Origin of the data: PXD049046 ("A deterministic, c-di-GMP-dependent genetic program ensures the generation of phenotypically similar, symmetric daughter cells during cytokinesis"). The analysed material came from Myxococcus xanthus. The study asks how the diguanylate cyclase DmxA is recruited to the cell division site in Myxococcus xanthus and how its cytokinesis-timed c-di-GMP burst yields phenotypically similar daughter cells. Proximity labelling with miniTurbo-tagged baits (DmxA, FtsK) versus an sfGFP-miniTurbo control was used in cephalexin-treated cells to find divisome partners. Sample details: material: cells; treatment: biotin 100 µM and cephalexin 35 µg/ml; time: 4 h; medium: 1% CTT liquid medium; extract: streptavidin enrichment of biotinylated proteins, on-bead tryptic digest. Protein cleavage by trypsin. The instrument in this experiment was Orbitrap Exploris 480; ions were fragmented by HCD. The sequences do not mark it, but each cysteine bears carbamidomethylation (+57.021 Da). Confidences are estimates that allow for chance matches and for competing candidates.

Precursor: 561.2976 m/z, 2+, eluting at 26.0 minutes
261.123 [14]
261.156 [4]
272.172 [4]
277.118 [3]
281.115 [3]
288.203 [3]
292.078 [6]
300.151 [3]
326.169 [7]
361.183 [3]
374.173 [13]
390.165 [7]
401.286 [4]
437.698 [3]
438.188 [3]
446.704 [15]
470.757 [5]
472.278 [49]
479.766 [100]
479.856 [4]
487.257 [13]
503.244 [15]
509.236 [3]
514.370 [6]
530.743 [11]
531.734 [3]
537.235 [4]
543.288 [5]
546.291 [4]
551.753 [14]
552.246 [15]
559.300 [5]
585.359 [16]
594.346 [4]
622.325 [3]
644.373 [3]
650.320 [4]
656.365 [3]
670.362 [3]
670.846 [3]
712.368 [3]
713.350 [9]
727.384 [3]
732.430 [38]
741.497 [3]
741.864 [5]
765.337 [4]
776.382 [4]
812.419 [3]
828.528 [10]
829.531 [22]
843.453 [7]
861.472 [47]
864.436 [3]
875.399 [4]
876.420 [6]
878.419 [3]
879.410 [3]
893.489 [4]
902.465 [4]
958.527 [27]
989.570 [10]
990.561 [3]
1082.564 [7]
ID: YPEFLPEVK [99%]
Modified residues: none
Chemical formula: C55H80N10O15
Monoisotopic mass: 1120.5805 Da
Explained intensity: 59%
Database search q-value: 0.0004
Measured neutral mass: 1120.581 Da
Fragment annotation:
472.278 y4
585.359 y5
732.430 y6
861.472 y7
958.527 y8
479.766 y8 2+
261.123 b2
390.165 b3
537.235 b4
650.320 b5
876.420 b7
470.757 y8-H2O 2+
509.236 a4
622.325 a5
277.118 int EF
326.169 int PEV
374.173 int PEF
487.257 int PEFL
713.350 int PEFLPE